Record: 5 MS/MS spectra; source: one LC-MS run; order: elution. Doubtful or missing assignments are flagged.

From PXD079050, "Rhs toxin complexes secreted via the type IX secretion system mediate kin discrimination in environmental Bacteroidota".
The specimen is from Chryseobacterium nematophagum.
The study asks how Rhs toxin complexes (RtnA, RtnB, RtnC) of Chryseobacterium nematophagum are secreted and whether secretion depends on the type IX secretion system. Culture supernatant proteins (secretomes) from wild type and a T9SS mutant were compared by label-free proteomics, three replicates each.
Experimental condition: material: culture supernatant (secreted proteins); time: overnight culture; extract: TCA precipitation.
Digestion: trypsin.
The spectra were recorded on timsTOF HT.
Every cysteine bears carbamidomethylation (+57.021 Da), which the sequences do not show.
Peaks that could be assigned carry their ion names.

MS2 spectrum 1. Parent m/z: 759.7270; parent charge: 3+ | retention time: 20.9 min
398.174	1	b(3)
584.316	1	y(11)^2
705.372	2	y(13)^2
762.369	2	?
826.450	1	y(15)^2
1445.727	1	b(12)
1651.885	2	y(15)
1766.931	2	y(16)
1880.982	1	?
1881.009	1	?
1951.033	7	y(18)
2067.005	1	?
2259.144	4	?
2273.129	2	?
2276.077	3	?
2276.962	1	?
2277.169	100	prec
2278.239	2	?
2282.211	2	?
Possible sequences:
1. YYALDKNNKPTHSNAQITAK - 90%
PTMs: none; Calculated monoisotopic mass: 2276.1549 Da; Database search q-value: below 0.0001; Measured neutral mass: 2276.159 Da

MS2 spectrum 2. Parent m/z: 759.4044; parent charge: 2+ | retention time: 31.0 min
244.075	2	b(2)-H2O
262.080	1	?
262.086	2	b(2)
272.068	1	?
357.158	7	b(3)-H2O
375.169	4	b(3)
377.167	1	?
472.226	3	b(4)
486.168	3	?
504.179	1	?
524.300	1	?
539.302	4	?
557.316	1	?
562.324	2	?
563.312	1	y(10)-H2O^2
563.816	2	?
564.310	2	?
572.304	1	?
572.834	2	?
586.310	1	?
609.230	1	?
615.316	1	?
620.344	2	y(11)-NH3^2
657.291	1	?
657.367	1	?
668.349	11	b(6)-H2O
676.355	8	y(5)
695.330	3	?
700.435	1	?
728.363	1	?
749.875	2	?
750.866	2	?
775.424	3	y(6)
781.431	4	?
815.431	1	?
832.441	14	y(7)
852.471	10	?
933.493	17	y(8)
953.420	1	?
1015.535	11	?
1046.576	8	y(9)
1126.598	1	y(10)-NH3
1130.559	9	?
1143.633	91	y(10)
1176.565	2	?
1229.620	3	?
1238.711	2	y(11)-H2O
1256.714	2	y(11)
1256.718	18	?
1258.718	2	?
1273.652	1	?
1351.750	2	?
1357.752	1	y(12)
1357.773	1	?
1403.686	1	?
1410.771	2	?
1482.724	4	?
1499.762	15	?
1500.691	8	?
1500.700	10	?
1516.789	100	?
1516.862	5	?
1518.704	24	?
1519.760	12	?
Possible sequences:
1. CTLPLTGVNCVKR - 99%
PTMs: only the fixed ones; Calculated monoisotopic mass: 1516.7854 Da; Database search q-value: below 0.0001; Measured neutral mass: 1516.794 Da
Probably co-isolated: ECVDYAIEHNLR [z=2] - 504.179 (b(4)), 539.302 (y(4)), 781.431 (y(6)), 852.471 (y(7)), 1015.535 (y(8)), 1130.559 (y(9)), 1229.620 (y(10))

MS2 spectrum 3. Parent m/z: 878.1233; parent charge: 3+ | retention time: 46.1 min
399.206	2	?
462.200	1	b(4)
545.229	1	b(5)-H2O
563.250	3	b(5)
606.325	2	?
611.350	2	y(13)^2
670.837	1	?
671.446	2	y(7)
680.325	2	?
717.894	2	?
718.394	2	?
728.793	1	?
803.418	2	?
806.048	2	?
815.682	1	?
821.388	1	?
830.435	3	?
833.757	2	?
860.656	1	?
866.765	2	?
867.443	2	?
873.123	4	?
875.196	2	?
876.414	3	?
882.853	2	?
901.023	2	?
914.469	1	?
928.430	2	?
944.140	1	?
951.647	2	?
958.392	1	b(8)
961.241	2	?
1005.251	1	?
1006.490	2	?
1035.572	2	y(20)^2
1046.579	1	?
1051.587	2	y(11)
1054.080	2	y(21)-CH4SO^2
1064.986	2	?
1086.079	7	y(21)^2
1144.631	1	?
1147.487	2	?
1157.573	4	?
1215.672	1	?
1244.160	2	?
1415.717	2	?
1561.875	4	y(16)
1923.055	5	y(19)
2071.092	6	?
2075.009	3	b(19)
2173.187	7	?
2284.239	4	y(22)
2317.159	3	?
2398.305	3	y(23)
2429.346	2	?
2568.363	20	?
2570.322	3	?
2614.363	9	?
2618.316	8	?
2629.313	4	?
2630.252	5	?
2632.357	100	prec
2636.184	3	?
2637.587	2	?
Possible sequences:
1. M(ox)SNITFTM(ox)IKPDAVADGHIGAILGK - 90%
PTMs: oxidation on M1 and oxidation on M8; Calculated monoisotopic mass: 2631.3400 Da; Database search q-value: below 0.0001; Measured neutral mass: 2631.348 Da

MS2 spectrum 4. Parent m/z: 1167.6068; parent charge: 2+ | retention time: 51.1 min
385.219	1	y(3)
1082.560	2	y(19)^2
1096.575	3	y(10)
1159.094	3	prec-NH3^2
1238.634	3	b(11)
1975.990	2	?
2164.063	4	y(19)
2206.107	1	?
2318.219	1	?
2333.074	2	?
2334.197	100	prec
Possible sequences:
1. GLPISCFNVHIPDSIEGITHK - 60%
2. other - 40%
Measured neutral mass: 2333.199 Da

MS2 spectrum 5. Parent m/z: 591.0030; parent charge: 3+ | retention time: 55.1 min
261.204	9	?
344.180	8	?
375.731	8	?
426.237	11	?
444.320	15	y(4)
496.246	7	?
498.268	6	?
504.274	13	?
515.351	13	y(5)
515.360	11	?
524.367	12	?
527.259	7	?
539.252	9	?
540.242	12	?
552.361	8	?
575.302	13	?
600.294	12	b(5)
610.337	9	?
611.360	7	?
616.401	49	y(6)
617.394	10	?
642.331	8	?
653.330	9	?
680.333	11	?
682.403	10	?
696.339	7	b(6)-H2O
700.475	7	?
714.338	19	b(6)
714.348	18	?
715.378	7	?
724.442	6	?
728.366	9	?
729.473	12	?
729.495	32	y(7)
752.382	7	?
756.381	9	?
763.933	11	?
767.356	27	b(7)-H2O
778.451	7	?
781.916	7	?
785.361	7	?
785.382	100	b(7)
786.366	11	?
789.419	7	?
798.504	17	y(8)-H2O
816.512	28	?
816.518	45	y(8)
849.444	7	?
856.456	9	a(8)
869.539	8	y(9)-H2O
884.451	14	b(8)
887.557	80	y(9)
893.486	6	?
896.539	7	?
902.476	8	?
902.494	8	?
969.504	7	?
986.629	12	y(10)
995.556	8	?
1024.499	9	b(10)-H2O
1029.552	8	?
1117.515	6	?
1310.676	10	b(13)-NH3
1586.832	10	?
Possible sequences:
1. DLQDKNAVASITAALLK - 99%
PTMs: none; Calculated monoisotopic mass: 1769.9887 Da; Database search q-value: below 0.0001; Measured neutral mass: 1769.987 Da